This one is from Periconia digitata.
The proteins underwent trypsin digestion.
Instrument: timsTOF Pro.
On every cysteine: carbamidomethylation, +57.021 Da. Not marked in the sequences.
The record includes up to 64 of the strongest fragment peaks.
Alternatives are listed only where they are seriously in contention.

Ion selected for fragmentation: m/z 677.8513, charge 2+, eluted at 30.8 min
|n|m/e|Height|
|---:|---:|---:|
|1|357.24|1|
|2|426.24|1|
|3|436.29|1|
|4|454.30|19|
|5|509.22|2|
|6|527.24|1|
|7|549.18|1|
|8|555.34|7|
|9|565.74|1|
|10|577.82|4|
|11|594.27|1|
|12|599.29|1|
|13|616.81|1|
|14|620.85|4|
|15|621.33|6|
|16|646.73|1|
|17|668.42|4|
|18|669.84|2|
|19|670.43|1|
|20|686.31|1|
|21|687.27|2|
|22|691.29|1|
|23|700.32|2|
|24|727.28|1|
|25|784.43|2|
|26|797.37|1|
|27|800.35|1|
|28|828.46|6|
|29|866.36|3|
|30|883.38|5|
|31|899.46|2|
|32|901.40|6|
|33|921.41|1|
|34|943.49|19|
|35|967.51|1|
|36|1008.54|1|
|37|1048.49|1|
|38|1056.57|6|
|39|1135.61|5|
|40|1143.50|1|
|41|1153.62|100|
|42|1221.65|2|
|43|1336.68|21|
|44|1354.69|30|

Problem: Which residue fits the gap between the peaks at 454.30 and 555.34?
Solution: Subtraction gives 101.04, which matches the residue mass of threonine (T) (101.05).

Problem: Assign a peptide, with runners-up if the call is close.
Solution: NSPIDCLTPPLK
Conf.: 99%

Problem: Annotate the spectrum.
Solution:
357.24,y3
454.30,y4
555.34,y5
668.42,y6
828.46,y7
943.49,y8
1056.57,y9
1153.62,y10
527.24,b5
687.27,b6
800.35,b7
901.40,b8
1135.61,y10-H2O
1354.69,prec

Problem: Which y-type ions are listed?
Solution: y3, y4, y5, y6, y7, y8, y9 and y10.

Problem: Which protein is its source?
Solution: Uncharacterized protein (PDIGIT_LOCUS2803, A0A9W4U5R6), residues 27 to 38.